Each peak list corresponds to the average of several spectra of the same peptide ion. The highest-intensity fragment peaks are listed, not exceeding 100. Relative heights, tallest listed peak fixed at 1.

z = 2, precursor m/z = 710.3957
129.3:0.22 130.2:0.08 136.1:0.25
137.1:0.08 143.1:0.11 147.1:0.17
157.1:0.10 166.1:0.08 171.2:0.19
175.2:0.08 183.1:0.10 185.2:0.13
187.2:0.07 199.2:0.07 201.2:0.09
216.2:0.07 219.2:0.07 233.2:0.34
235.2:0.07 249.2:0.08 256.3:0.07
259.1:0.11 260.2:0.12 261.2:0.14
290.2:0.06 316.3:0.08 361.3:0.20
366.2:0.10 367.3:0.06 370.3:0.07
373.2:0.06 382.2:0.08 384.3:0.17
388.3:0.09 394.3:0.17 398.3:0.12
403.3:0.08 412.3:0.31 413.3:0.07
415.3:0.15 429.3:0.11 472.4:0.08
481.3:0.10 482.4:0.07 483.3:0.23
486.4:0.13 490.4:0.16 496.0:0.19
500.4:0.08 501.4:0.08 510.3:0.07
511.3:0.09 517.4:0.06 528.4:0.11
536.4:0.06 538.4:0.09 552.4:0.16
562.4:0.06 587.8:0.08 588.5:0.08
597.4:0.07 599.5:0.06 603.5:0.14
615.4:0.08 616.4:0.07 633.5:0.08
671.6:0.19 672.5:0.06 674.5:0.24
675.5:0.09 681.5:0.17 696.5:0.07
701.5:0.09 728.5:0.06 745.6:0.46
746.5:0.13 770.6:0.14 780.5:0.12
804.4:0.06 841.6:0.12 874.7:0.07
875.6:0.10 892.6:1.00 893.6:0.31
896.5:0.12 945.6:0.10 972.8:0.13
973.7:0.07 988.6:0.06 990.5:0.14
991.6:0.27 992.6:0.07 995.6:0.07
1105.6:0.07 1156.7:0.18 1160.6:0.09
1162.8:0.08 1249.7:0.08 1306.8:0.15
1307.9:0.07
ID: IGSGNVFAALETLK
Confidence: 99%
Also possible: none found
Theoretical neutral mass: 1418.7769 Da | Backbone bonds with an ion: 13 of 13 | Order not shown by the fragments: none
Assignments: 147.1 [y1], 171.2 [b2], 260.2 [y2], 361.3 [y3], 412.3 [b5-NH3], 413.3 [b5-NH3 13C], 429.3 [b5], 472.4 [y4-H2O], 490.4 [y4], 500.4 [a6], 510.3 [b6-H2O], 511.3 [b6-NH3], 528.4 [b6], 603.5 [y5], 674.5 [y6], 701.5 [precursor-H2O 2+], 745.6 [y7], 875.6 [y8-NH3], 892.6 [y8], 893.6 [y8 13C], 991.6 [y9], 992.6 [y9 13C], 1105.6 [y10], 1160.6 [b12], 1162.8 [y11], 1249.7 [y12], 1306.8 [y13], 1307.9 [y13 13C]

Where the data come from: In terms of species, the sample is from Zea mays. Fragmentation was done with HCD. Fragment masses are of low resolution, good to about 0.5 m/z.